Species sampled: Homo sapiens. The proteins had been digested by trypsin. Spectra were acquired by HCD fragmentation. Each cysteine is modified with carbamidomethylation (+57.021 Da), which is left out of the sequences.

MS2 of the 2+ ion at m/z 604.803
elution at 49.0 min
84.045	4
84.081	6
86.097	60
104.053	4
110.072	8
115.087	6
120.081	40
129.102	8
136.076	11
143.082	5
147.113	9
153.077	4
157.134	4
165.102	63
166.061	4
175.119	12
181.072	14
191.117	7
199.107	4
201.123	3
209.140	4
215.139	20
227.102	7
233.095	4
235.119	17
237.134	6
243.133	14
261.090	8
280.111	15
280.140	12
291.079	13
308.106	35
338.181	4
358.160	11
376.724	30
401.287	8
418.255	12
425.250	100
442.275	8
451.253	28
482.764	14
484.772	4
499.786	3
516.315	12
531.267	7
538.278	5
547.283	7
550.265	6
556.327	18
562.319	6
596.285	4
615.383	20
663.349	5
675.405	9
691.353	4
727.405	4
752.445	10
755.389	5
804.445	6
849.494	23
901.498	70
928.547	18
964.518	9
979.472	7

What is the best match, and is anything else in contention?
FCPELTTNVK (confidence 99%)

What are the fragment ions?
84.05 immonium E-H2O, 84.08 immonium K-NH3, 86.10 immonium L/I, 120.08 immonium F, 129.10 y1-H2O, 147.11 y1, 280.11 a2, 308.11 b2, 451.25 y8++, 531.27 y9++, 562.32 y5, 596.29 p-NH3++, 675.41 y6, 804.45 y7, 901.50 y8

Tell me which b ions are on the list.
b2.

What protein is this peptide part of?
Histone acetyltransferase KAT6B (KAT6B, Q8WYB5), residues 251 to 260.